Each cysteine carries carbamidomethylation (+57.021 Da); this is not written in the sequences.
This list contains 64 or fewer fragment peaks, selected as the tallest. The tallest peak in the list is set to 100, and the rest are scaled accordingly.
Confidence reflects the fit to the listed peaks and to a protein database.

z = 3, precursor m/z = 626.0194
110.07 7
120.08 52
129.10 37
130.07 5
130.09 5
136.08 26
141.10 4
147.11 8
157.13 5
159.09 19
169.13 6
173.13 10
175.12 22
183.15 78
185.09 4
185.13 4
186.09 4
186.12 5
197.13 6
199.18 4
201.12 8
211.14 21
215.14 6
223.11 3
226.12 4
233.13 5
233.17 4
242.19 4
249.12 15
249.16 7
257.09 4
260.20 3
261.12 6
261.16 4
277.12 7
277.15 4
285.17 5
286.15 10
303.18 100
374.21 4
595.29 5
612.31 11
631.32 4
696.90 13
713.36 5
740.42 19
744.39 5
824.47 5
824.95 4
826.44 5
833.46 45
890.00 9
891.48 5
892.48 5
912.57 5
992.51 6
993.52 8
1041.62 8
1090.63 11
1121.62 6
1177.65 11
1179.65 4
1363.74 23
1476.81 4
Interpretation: PIWSPVTIRITPPDQR
Estimated confidence: near certain, 99%
Calculated mass: 1875.0367 Da
Order not fixed by the main ion series: P5-R9, P12-D14
Explained peaks: W immonium (159.09) | internal PV-CO (169.13) | internal VT-CO (173.13) | y1 (175.12) | a2 (183.15) | internal SP (185.09) | internal PV (197.13) | internal VT (201.12) | b2 (211.14) | internal TI (215.14) | y4-H2O++ (249.12) | y2-H2O (285.17) | y2-NH3 (286.15) | y2 (303.18) | y5-NH3 (595.29) | y5 (612.31) | y12++ (696.90) | y6 (713.36) | y13++ (740.42) | y14-NH3++ (824.95) | y7 (826.44) | y14++ (833.46) | y15++ (890.00) | y10-NH3 (1179.65)

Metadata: Sample details: run type: standard. Frag. method: HCD. Material: synthetic peptides.